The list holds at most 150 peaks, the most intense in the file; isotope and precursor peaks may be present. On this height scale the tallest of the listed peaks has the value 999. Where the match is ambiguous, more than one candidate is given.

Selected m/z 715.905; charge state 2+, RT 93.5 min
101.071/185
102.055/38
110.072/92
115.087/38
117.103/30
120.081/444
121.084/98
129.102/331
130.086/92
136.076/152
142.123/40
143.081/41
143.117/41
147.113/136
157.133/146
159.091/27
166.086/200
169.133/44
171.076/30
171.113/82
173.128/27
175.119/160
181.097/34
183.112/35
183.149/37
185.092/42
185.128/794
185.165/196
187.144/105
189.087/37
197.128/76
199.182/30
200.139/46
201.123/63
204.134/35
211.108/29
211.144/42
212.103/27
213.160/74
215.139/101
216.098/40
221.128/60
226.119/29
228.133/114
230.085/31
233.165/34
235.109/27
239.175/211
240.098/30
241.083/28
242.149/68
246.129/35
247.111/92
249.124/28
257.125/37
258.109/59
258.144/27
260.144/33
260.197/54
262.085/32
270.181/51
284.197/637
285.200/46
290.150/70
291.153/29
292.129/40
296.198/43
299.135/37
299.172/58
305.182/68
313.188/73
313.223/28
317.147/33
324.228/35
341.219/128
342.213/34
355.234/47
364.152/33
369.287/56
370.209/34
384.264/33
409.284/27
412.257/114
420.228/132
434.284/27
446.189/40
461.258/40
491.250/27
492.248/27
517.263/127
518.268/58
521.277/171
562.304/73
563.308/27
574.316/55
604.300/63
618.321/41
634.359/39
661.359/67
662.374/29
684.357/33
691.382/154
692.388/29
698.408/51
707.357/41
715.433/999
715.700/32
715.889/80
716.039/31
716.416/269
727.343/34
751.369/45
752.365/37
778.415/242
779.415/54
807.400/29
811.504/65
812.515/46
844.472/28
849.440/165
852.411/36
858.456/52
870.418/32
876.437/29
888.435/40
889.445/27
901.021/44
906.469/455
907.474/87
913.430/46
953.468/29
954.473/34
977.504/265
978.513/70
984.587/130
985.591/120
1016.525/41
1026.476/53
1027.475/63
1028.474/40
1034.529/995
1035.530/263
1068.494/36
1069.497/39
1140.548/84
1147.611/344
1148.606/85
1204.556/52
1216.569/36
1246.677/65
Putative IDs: {"IAVIGAGASGLTC(+57.02)IK": "99%"}
Modified residues: carbamidomethylation on C13
Explained intensity: 48%
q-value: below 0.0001
From protein: Flavin-containing monooxygenase 5 (Fmo5, P97872)
Protein positions: 6-20
Protein's organism: Mus musculus
Stretches of unproven order: I1-A2, G7-A8
Labelled peaks: 129.102 y1-H2O, 130.086 y1-NH3, 143.117 AV-CO internal, 147.113 y1, 157.133 a2, 171.113 AV internal, 185.128 b2, 185.165 VI-CO internal, 187.144 LT-CO internal, 197.128 LT-H2O internal, 213.160 VI internal, 215.139 LT internal, 216.098 GAS internal, 242.149 IGA internal, 257.125 GAGA internal, 258.144 SGL internal, 260.197 y2, 262.085 TC(+57.02) internal, 270.181 VIG internal, 284.197 b3, 285.200 b3+i, 299.172 IGAG internal, 341.219 AVIG internal, 420.228 y3, 521.277 y4, 574.316 y12(2+), 634.359 y5, 691.382 y6, 692.388 y6+i, 778.415 y7, 779.415 y7+i, 906.469 y9, 907.474 y9+i, 977.504 y10, 978.513 y10+i, 1016.525 y11-H2O, 1034.529 y11, 1035.530 y11+i, 1147.611 y12, 1148.606 y12+i, 1246.677 y13

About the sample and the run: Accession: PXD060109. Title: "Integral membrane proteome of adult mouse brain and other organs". Sample origin: Mus musculus. Conditions of this sample: genotype: wild type; material: lung; extract: integral membrane fraction (carbonate-extracted); time: adult. The peptides come from proteins digested with trypsin.